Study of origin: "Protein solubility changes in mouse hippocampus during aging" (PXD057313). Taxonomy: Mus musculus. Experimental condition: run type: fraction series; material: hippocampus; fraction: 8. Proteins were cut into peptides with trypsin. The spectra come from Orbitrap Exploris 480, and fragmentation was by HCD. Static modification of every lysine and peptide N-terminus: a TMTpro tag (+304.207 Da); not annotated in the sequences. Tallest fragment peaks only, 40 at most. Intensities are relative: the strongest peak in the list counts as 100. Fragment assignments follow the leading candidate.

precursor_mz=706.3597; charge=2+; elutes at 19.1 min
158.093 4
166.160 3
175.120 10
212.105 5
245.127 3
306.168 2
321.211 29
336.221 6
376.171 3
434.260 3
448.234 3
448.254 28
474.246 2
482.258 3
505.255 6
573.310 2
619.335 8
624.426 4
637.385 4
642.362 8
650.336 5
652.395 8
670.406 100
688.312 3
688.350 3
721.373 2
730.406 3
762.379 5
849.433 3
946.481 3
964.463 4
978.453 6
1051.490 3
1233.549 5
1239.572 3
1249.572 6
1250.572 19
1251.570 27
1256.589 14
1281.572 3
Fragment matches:
175.120 y1+ +R
448.254 y4+ +SVS
762.379 y7+ +AQD
978.453 y9+ +SE
434.260 b1+ +E
650.336 b3+ +SE
721.373 b4+ +A
849.433 b5+ +Q
964.463 b6+ +D
1051.490 b7+ +S
158.093 y1-NH3+
245.127 y2-NH3+
Best candidate: ESEAQDSVSR 99%
Monoisotopic mass: 1410.6911 Da | Precursor mass error: +9.7 ppm | Matched intensity: 21% | Bonds covered: 7 of 9 | Neutral mass: 1410.705 Da